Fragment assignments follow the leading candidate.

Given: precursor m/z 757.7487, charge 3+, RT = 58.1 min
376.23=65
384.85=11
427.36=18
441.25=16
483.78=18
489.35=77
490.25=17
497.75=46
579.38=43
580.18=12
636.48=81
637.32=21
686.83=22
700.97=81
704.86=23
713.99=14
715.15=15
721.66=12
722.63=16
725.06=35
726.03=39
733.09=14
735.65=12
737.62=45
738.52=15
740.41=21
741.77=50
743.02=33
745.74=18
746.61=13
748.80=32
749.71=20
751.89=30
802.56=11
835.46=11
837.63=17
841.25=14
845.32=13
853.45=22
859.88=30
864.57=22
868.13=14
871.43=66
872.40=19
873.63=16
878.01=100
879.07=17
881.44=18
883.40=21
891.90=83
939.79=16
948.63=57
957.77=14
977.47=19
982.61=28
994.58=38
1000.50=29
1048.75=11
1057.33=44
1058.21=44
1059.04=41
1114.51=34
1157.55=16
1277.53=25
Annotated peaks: 376.23: y_1, 384.85: b_4++, 441.25: b_5++, 489.35: y_2, 490.25: y_2 isotope, 497.75: b_6++, 579.38: b_7++, 636.48: b_8++, 700.97: b_9++, 740.41: a_4, 751.89: parent-H2O+++, 835.46: b_12++, 853.45: y_6-H2O or a_5, 871.43: y_6, 872.40: y_6 isotope, 881.44: b_5, 891.90: b_13++, 948.63: b_14++, 977.47: b_6-NH3, 994.58: b_6, 1000.50: y_7, 1114.51: y_8, 1157.55: b_7, 1277.53: y_9
Assignment: [TMT6plex]-RGPC[Nethylmaleimide]IIYNEDN[Ammonia-loss]GIIK[TMT6plex]
Certainty: more likely than not
Neutral mass: 2270.224 Da

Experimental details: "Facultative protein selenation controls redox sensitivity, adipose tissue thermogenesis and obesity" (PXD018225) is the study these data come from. Species sampled: Mus musculus. Proteins were cut into peptides with trypsin. Data were collected with CID fragmentation on LTQ Orbitrap Velos. Fragment tolerance: 0.5 m/z.